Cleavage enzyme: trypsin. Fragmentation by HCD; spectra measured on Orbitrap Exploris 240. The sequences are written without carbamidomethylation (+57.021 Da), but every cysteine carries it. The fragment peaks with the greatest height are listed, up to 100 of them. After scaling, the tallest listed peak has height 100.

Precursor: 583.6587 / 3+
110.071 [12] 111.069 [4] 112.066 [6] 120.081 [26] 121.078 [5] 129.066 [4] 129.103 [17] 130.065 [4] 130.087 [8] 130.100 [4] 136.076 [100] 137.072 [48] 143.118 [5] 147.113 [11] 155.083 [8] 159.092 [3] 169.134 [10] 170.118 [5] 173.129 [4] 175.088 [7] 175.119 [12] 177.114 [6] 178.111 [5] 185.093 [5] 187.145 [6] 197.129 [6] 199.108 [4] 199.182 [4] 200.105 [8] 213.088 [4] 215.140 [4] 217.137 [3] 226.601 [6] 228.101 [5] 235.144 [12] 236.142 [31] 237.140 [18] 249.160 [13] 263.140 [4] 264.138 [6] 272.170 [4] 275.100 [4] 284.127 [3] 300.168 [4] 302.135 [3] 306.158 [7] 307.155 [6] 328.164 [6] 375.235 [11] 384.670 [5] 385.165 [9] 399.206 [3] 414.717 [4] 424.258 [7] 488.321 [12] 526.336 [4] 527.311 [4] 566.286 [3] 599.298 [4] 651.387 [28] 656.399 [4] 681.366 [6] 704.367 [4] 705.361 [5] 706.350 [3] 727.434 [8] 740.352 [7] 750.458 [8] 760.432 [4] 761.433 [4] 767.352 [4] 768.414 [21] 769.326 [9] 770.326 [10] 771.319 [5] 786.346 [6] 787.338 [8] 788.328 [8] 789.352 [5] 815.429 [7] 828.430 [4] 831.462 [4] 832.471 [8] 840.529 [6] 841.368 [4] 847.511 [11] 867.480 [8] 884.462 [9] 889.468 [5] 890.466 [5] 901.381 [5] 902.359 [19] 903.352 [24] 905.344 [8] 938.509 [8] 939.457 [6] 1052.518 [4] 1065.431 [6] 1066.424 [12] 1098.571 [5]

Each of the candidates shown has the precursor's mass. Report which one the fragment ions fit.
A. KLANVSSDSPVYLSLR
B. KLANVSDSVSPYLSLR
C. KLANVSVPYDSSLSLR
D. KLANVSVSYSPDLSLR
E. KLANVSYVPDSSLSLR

Option A: KLANVSSDSPVYLSLR. How many b and y ions match? 10 for A, 7 for B, 4 for C, 4 for D and 4 for E.

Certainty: 99%
Assigned peaks: immonium Y 136.076; y1 175.119; y3 375.235; b8-H2O++ 399.206; y7++ 424.258; y4 488.321; b5 526.336; y5 651.387; y6 750.458; b8 815.429; y7 847.511; b9-H2O 884.462; b11 1098.571